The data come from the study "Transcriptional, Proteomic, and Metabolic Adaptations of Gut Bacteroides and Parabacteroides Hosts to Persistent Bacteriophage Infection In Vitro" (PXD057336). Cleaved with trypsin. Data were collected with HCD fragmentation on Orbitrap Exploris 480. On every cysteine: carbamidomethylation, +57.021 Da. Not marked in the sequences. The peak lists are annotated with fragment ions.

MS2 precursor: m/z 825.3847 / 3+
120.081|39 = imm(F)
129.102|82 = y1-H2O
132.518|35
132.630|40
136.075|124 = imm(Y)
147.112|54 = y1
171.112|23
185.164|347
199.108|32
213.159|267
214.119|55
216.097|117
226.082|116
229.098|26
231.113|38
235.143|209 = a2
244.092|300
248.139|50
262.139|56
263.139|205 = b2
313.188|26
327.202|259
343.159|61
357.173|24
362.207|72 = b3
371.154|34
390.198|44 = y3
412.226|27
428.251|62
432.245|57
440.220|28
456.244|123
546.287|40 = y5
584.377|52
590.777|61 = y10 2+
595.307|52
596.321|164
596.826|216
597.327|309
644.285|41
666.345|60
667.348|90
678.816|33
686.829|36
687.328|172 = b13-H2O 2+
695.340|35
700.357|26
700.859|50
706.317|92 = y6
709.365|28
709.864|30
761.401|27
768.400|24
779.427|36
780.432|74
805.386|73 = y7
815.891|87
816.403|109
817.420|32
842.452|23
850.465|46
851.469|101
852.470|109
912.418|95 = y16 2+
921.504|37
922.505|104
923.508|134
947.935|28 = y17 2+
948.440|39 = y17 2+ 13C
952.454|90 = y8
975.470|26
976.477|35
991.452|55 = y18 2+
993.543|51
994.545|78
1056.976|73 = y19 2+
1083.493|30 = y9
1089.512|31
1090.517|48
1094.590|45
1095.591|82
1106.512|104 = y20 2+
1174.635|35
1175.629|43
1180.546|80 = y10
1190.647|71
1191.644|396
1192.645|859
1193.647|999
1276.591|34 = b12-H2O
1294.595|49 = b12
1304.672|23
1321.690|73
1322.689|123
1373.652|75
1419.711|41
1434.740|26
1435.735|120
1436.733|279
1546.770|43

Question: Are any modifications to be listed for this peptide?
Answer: No modification to report.

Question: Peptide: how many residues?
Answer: A total of 22 residues.

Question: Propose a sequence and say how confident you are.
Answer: YVVMSAPSKDDTPMFVCGVNEK - near certain, 99%